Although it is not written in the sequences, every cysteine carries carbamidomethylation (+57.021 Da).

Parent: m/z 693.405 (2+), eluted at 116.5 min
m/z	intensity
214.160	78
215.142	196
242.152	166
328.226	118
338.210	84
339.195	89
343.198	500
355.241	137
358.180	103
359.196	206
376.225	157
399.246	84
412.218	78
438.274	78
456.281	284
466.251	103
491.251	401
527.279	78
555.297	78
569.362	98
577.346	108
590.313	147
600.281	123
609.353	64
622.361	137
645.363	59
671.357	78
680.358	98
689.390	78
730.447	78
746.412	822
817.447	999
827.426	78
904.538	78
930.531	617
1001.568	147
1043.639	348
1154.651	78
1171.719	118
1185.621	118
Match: TLQLLAGVVDQTK [99%]
Formula: C61H108N16O20 | Theoretical neutral mass: 1384.7926 Da | Matched intensity: 66% | Backbone bonds with an ion: 9 of 12 | Measured neutral mass: 1384.795 Da
Fragment annotation: y8 (817.447), y7 (746.412), y9 (930.531), b3 (343.198), y4 (491.251), b4 (456.281), y3-NH3 (359.196), b2 (215.142), LQ internal (242.152), y3 (376.225), y5 (590.313), y11-H2O++ (577.346), b5 (569.362), b4-H2O (438.274), y6 (689.390), y11-NH3 (1154.651)

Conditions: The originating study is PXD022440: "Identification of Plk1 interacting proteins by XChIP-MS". Source organism: Xenopus laevis. The sample: material: chromatin immunoprecipitate from sperm nuclei replicated in egg extract; extract: formaldehyde cross-linked chromatin immunoprecipitation, in-gel tryptic digest. Proteolysis: trypsin. Which instrument? TripleTOF 4600.